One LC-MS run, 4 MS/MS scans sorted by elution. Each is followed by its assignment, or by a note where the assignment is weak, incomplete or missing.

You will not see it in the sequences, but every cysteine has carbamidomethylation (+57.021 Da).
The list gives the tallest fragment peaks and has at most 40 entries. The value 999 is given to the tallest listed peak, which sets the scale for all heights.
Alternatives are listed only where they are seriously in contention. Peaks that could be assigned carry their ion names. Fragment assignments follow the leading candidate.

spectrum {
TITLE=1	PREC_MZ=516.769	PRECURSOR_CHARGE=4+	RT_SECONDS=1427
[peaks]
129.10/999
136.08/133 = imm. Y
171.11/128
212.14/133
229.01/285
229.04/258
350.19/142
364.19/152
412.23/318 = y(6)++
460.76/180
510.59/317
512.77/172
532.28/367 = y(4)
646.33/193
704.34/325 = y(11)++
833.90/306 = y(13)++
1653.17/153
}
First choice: KAVVVCPKDEDYKQRTQ
Confidence in the match: 90%
Other candidates: n/a
Monoisotopic mass: 2063.0470 Da
Matched intensity: 32%
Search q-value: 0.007
Protein: Heterogeneous nuclear ribonucleoprotein U (HNRNPU, Q00839)

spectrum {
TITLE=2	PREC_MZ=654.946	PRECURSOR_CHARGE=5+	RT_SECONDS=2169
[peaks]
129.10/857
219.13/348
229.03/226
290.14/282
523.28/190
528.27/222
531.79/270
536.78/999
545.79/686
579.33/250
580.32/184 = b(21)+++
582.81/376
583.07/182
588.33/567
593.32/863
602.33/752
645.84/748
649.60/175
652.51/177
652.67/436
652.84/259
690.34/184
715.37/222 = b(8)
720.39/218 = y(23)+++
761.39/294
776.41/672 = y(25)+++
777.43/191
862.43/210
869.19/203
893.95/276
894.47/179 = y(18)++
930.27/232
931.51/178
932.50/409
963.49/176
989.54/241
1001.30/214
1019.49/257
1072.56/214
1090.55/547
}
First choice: KRSGASGASAAPAASAAAALAPSATRTRRSASQAGS
Confidence in the match: 55%
Other candidates: another sequence or form, probability 45%

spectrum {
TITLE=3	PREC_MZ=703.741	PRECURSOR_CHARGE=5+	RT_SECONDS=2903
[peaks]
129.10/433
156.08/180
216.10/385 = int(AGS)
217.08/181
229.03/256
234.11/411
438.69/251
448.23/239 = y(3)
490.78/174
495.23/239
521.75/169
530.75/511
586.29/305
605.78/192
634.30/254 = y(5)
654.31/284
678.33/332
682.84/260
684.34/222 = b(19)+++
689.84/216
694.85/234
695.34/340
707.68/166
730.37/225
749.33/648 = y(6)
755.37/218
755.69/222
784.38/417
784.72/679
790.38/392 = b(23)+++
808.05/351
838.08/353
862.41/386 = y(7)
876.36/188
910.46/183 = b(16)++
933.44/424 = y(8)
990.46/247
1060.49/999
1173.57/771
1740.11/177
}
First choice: KRTEPVALEHERCAAAGSSSSGSAAAALDADCRL
Confidence in the match: 60%
Other candidates: another sequence or form, probability 40%

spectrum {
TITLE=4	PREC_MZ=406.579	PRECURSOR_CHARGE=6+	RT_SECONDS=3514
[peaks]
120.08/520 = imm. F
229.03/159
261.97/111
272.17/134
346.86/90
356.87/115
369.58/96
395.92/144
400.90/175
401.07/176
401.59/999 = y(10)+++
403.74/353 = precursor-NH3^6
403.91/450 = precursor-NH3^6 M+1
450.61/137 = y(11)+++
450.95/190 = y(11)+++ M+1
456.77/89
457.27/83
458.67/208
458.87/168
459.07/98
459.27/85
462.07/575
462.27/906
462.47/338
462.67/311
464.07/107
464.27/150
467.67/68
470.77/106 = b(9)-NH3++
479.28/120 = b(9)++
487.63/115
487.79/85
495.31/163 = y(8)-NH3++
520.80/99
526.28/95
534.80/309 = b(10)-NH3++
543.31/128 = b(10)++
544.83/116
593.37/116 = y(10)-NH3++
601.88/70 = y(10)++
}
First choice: KTRSSRAGLQFPVGRVHRLLR
Confidence in the match: 60%
Other candidates: another sequence or form, probability 40%

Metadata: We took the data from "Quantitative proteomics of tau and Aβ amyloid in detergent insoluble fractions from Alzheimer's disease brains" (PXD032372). The specimen is from Homo sapiens. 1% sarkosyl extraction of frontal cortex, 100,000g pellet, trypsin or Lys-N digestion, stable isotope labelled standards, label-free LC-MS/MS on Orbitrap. The sample: material: frontal cortex; clinical group: Alzheimer's disease. The peptides result from digestion with Lys-N. Instrument: Orbitrap Eclipse, HCD.